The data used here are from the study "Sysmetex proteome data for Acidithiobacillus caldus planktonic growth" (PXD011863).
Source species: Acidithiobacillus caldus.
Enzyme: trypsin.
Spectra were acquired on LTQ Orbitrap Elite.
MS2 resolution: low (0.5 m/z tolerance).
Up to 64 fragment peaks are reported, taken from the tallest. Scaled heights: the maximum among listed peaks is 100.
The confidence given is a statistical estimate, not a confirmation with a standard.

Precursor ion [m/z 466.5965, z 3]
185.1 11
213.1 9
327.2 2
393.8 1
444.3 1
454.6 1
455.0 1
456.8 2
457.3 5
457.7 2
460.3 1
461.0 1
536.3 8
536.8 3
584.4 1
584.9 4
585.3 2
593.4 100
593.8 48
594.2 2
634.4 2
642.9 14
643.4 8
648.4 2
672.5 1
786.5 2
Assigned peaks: 185.1 (a2) | 213.1 (b2) | 327.2 (b3) | 536.3 (y10²⁺) | 593.4 (y11²⁺) | 642.9 (y12²⁺) | 786.5 (y7)
Top hit: IVNGEVPESLRGK
ID confidence: 0.90
Modifications: none
Molecular formula: C60H104N18O20
Monoisotopic mass: 1396.7674 Da
Matched intensity: 62%
Bond coverage: 4 of 12
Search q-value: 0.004
Source protein: Chaperone protein ClpB (clpB, A0A1E7YLA4)
Residues: 223-235
Species: Acidithiobacillus caldus
Neutral mass: 1396.768 Da
Residues whose order the peaks leave open: G4-V6, P7-K13